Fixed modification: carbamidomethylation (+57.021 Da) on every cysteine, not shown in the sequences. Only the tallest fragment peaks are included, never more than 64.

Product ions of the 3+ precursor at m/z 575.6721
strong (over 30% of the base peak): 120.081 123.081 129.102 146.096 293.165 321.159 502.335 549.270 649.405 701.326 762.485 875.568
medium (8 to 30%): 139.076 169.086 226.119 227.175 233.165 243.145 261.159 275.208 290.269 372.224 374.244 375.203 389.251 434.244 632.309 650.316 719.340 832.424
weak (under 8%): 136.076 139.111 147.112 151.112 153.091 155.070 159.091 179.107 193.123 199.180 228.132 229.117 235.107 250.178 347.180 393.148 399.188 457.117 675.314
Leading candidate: [+26.0157]-FFIDTSIILFLNKK 90%
Modifications: an acetaldehyde adduct on the N-terminus
Intensity explained: 78%
Backbone bonds with an ion: 11 of 13
Observed mass: 1723.994 Da
Order not shown by the fragments: F1-F2, S6-I7
Assigned peaks:
m/z 293.165: a2
m/z 321.159: b2
m/z 146.096: a1
m/z 762.485: y6
m/z 649.405: y5
m/z 549.270: b4
m/z 875.568: y7
m/z 129.102: y1-H2O
m/z 120.081: imm. F
m/z 502.335: y4
m/z 719.340: b6-H2O
m/z 261.159: int. FI
m/z 434.244: b3
m/z 233.165: int. FI-CO
m/z 243.145: int. NK
m/z 389.251: y3
m/z 650.316: b5
m/z 832.424: b7-H2O
m/z 375.203: int. FLN
m/z 632.309: b5-H2O
m/z 227.175: int. II
m/z 374.244: int. ILF
m/z 275.208: y2
m/z 372.224: y3-NH3
m/z 147.112: y1
m/z 229.117: int. ID
m/z 199.180: int. II-CO
m/z 228.132: int. LN

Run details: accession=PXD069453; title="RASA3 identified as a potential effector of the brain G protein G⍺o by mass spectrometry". The sample comes from Mus musculus. Sample conditions: material: whole brain lysate immunoprecipitate; treatment: anti-Gαo IP, GDP; dose: 100 µM nucleotide; extract: gel plug in-gel tryptic digest. Protein digestion was performed with trypsin. Acquired on Q Exactive Plus.